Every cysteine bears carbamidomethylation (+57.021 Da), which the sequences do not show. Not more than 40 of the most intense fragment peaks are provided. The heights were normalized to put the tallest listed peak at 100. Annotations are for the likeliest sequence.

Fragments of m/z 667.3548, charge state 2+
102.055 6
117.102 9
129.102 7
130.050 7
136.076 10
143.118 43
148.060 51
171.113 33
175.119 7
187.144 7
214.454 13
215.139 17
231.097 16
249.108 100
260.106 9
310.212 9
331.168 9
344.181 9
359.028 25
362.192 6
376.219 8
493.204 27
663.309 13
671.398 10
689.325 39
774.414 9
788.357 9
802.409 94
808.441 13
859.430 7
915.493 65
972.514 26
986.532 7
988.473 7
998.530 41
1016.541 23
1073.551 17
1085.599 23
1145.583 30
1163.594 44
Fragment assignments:
148.060	y1
249.108	y2
362.192	y3
671.398	y6
1163.594	y10
171.113	b2
663.309	b6
859.430	b8
972.514	b9
1085.599	b10
130.050	y1-H2O
231.097	y2-H2O
344.181	y3-H2O
1145.583	y10-H2O
143.118	a2
187.144	internal-LT-CO
215.139	internal-LT
310.212	internal-PVL
493.204	internal-PEEH
689.325	internal-PEEHPV
102.055	imm. E
Ranking: {"VAPEEHPVLLTE": "almost certain"}
Monoisotopic mass: 1332.6925 Da
Precursor mass error: +1.9 ppm
Explained intensity: 58%
Cleavages seen: 6 of 11
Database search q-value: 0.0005
Order taken from the database: V1-A2, P3-H6, P7-V8

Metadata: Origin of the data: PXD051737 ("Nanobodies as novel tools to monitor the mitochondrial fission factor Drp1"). This sample is of Homo sapiens origin. Experimental condition: strain: U2OS; material: cell lysate pull-down (bound fraction); extract: nanotrap immunoprecipitation. The sample was digested using trypsin. MS instrument: Q Exactive HF. Note that fragments of known charge are reported as if singly charged.